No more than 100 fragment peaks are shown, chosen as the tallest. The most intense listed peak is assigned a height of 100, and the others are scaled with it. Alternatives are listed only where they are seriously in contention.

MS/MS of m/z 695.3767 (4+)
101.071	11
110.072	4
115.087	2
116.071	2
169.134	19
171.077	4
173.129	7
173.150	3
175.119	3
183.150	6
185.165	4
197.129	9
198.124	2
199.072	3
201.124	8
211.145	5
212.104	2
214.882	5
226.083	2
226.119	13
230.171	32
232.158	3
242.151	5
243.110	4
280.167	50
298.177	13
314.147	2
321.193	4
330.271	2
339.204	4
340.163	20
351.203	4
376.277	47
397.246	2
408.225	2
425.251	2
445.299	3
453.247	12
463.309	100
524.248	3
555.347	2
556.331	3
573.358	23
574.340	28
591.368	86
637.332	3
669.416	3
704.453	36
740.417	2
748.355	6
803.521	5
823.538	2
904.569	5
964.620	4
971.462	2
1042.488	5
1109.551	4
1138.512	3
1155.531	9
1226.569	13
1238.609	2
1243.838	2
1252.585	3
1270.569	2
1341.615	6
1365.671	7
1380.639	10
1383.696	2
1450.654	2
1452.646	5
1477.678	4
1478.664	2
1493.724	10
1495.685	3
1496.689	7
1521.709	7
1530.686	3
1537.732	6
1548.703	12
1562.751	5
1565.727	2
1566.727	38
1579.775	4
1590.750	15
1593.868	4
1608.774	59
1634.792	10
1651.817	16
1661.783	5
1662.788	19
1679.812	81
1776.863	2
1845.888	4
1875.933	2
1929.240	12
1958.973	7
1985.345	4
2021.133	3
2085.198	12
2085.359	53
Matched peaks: 376.277 y1 +K[+229.1629], 463.309 y2 +S, 232.158 y2²⁺, 591.368 y3 +Q, 704.453 y4 +I, 803.521 y5 +V, 904.569 y6 +T, 211.145 b2 +IP, 339.204 b3 +Q, 453.247 b4 +N, 637.332 b6 +PS, 1109.551 b10, 1365.671 b12 +QQ, 1493.724 b13 +Q, 445.299 y2-H2O, 573.358 y3-H2O, 574.340 y3-NH3, 321.193 b3-H2O, 1590.750 b14-NH3, 1661.783 b15-NH3, 183.150 a2, 425.251 a4, 280.167 int PVT-H2O, 298.177 int PVT, 314.147 int QNA, 340.163 int PQN, 397.246 int PVTV, 524.248 int PQNPS, 101.071 imm(Q), 110.072 imm(H), 230.171 tag ion
Top candidate: IPQNPSPHTHQQQNAPVTVIQSK[+229.1629], very high
Calculated mass: 2777.4776 Da
Precursor mass error: +0.0 ppm
From protein: AT-rich interactive domain-containing protein 2 (ARID2, Q68CP9)
Residues: 684-706
Taxon: Homo sapiens
Measured neutral mass: 2777.478 Da

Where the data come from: Sample from Homo sapiens. The digestion used trypsin. Instrument for these spectra: Q Exactive HF-X. These are deconvoluted peaks, so an ion of higher charge, the precursor included, can appear at its 1+ m/z.